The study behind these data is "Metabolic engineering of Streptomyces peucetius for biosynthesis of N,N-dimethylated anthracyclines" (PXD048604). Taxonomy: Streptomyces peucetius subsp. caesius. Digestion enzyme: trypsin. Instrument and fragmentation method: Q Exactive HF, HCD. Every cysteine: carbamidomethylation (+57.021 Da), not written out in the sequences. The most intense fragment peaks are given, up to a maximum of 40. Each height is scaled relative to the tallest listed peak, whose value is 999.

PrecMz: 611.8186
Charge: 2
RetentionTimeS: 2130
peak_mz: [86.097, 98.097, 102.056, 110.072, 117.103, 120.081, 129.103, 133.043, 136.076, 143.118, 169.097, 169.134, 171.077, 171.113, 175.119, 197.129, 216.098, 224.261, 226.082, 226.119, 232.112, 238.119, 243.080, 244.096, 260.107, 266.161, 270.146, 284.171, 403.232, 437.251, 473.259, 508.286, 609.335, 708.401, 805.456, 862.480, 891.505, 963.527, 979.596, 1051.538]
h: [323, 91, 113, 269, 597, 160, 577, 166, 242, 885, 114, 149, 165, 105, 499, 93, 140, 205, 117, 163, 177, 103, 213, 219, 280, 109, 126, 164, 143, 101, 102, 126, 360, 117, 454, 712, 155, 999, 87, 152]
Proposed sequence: VCTGPVTAYVR (confident, 99%)
Calculated mass: 1221.6176 Da; Error: +4.1 ppm; Explained intensity: 47%; Bond coverage: 8 of 10; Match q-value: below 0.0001; From protein: Shikimate dehydrogenase (OGH68_06135, A0ABY6I2F7)
Interpreted peaks: y1 +R (175.119), y3 +YV (437.251), y4 +A (508.286), y5 +T (609.335), y6 +V (708.401), y7 +P (805.456), y7^2 (403.232), y8 +G (862.480), y9 +T (963.527), b2 +VC (260.107), y9-H2O^2 (473.259), a2 (232.112), internal PV-CO (169.134), internal PV (197.129), immonium C(cam) (133.043), immonium Y (136.076)